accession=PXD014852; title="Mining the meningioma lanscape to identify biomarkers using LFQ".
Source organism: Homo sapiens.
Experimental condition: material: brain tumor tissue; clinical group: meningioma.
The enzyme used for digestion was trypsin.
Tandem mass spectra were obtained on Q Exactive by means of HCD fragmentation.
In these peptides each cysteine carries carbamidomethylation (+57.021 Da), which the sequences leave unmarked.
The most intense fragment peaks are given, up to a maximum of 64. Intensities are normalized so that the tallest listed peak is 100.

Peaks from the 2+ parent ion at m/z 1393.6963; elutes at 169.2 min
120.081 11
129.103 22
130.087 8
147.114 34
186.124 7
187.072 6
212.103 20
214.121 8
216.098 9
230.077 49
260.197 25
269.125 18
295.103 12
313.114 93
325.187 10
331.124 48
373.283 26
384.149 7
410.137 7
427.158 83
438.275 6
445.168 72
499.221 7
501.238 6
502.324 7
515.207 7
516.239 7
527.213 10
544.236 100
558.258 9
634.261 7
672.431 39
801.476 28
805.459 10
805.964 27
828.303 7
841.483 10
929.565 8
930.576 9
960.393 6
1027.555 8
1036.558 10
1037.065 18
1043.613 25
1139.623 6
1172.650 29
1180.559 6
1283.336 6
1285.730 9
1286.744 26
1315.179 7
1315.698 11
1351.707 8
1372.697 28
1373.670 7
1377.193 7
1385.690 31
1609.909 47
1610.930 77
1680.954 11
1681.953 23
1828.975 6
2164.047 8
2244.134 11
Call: [Carbamyl]-DATNVGDEGGFAPNILENKEGLELLK
Match confidence: strong
Molecular formula: C120H192N32O44
Theoretical neutral mass: 2785.3770 Da
Explained intensity: 66%
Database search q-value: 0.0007
Protein's organism: Homo sapiens
Measured neutral mass: 2785.378 Da
Order taken from the database: D1-A2, G6-F11, P13-I15, G21-L22
Fragment annotation:
ion	m/z
immonium F	120.081
y1-H2O	129.103
y1-NH3	130.087
y1	147.114
internal EG	187.072
internal PN	212.103
internal TN	216.098
b2	230.077
y2	260.197
b3-H2O	313.114
internal PNI	325.187
b3	331.124
y3	373.283
b4-H2O	427.158
b4	445.168
y4	502.324
a5	516.239
b5-NH3	527.213
b5	544.236
y6	672.431
y7	801.476
y14++	805.459
b8-NH3	828.303
y8	929.565
y8 13C	930.576
y19-NH3++	1027.555
y9	1043.613
y10	1172.650
y11	1285.730
y14	1609.909
y15	1680.954